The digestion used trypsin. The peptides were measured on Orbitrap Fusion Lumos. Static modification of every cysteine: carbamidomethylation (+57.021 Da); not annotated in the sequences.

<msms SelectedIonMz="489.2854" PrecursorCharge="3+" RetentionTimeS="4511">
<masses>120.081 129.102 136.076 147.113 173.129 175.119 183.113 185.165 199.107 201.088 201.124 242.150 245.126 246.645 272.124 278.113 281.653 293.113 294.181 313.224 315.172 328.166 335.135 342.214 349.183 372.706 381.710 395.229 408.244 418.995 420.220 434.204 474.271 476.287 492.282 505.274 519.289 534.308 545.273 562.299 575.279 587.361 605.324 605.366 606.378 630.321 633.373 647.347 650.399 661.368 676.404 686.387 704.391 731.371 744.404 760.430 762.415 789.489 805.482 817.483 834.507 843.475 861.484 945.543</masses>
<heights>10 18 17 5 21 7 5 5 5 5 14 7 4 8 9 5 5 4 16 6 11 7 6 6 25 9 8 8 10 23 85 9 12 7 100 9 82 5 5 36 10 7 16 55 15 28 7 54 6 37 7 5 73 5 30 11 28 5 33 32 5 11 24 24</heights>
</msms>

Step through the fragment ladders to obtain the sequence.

The neutral mass is 1464.834 Da for the 3+ precursor at m/z 489.2854.

For the y series, read from the C-terminus and start from water plus a proton (19.018):
y1 147.113: +128.095 = K
y2 294.181: +147.068 = F
y3 395.229: +101.048 = T
y4 492.282: +97.053 = P
y5 605.366: +113.084 = L/I
y7 805.482: +200.116 = tentatively L/I + S, or T + V, order unknown
Final y -> MH+: 660.36 = a gap that this step does not resolve

In the b series, reading runs from the N-terminus and begins at a proton (1.007):
b ion 342.214: +341.207 = a gap that this step does not resolve
b ion 505.274: +163.060 = Y
b ion 562.299: +57.025 = G
b ion 661.368: +99.069 = V
b ion 762.415: +101.047 = T
b ion 861.484: +99.069 = V

These steps get as far as <341.207>YGVTVLPTFK, leaving the gaps open. Any L could be I.

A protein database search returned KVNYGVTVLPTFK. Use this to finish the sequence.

341.207 = KVN (calculated 341.206)
The whole peptide comes to 1464.834 Da, against 1464.834 measured.

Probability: 99%
Fragment annotation: 492.282 y4, 605.366 y5, 661.368 b6, 562.299 b5, 805.482 y7, 744.404 b7-H2O, 762.415 b7, 861.484 b8, 173.129 VT-CO internal, 129.102 y1-H2O, 136.076 Y immonium, 294.181 y2, 201.124 VT internal, 474.271 y4-H2O, 843.475 b8-H2O, 120.081 F immonium, 372.706 b7-H2O++, 434.204 VNYG internal, 505.274 b4, 395.229 y3, 246.645 y4++, 381.710 b7++, 587.361 y5-H2O, 633.373 a6, 342.214 b3, 335.135 NYG internal, 545.273 b5-NH3, 534.308 a5, 281.653 b5++, 183.113 VT-H2O internal, 199.107 PT internal, 147.113 y1, 278.113 NY internal